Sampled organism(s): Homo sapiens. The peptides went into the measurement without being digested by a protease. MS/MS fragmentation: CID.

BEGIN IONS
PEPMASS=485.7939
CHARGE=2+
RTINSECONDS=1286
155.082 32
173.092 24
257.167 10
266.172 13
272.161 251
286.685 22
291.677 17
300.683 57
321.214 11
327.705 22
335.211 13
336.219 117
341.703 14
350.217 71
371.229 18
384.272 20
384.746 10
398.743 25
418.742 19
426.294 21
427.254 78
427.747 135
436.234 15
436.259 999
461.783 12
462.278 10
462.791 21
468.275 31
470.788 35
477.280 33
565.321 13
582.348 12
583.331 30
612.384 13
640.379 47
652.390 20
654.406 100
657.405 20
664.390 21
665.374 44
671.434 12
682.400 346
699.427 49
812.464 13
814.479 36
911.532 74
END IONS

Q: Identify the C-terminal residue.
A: V = valine.

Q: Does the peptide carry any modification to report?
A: No.

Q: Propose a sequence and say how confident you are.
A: RLRSSVPGV
Conf.: almost certain, 99%

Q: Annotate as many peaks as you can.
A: 272.16 y3+; 371.23 y4+; 814.48 y8+; 426.29 b3+; 257.17 b4++; 300.68 b5++; 699.43 b6+; 350.22 b6++; 398.74 b7++; 427.25 b8++; 582.35 b5-H2O+; 583.33 b5-NH3+; 291.68 b5-H2O++; 682.40 b6-NH3+; 341.70 b6-NH3++; 418.74 b8-NH3++; 671.43 a6+; 477.28 precursor-NH3++